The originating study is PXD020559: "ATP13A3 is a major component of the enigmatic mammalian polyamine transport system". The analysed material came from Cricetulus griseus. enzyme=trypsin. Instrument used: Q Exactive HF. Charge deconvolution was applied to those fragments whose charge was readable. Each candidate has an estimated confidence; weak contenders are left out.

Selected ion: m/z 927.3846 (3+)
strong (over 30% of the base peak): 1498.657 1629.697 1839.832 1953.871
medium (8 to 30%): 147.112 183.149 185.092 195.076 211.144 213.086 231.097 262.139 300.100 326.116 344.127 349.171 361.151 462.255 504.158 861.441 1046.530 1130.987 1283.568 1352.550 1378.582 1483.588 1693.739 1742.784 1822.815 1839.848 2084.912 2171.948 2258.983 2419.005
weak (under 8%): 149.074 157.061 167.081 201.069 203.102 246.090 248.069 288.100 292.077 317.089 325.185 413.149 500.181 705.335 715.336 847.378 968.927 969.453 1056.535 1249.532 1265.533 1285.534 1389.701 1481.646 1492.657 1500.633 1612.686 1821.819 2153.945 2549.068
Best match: ETMC(cam)SSMNPIMSQC(cam)FDRNELSDK
Match confidence: almost certain, 99%
Modifications: carbamidomethylation on C4 and carbamidomethylation on C14 | Chemical formula: C110H178N32O42S5 | Precursor error: -2.2 ppm | Intensity explained: 70% | From protein: Unconventional myosin-Ic (Myo1c, A0A8C2M4C8) | Neutral mass: 2779.132 Da
Identified fragments: 147.112 is y1 | 183.149 is int. PI-CO | 203.102 is a2 | 211.144 is int. PI | 213.086 is b2-H2O | 231.097 is b2 | 246.090 is int. MN | 248.069 is int. C(cam)S | 262.139 is y2 | 292.077 is int. MC(cam) | 325.185 is int. NPI | 344.127 is b3-H2O | 349.171 is y3 | 462.255 is y4 | 504.158 is b4-H2O | 705.335 is y6 | 861.441 is y7 | 968.927 is y16-NH3²⁺ | 1283.568 is y10 | 1498.657 is y12 | 1629.697 is y13 | 1742.784 is y14 | 1821.819 is y15-H2O | 1822.815 is y15-NH3 | 1839.832 is y15 | 1953.871 is y16 | 2084.912 is y17 | 2153.945 is y18-H2O | 2171.948 is y18 | 2258.983 is y19 | 2419.005 is y20